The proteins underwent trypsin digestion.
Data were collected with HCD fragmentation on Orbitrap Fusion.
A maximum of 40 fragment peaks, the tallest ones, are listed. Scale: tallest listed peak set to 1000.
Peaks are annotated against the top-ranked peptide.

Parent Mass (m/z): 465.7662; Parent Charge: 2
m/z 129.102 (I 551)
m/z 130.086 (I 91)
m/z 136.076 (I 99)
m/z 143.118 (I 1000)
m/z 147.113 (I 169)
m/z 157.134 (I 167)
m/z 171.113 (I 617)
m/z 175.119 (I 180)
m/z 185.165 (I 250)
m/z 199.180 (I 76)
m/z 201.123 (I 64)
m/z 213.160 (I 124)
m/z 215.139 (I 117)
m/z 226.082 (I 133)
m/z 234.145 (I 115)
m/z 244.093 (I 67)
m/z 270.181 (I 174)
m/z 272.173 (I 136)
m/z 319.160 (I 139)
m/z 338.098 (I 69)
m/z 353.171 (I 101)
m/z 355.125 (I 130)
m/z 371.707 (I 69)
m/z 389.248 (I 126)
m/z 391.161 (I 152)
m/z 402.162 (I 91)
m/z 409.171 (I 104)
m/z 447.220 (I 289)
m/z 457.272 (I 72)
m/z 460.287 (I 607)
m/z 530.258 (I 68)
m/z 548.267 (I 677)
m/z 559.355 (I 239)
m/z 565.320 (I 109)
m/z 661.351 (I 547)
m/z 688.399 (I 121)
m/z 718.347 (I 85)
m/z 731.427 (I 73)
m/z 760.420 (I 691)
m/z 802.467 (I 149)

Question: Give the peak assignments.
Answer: a2 143.118; y8 760.420; y6 548.267; b2 171.113; y1-18 129.102; y7 661.351; y5 447.220; int. VL-28 185.165; b3 270.181; y1 147.113; y3 319.160; int. VL 213.160; int. LT 215.139; y1-17 130.086; y8-18(2+) 371.707; y6-18 530.258; int. AGD 244.093

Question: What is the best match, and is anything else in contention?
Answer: AVVLTGAGDK
Match confidence: 99%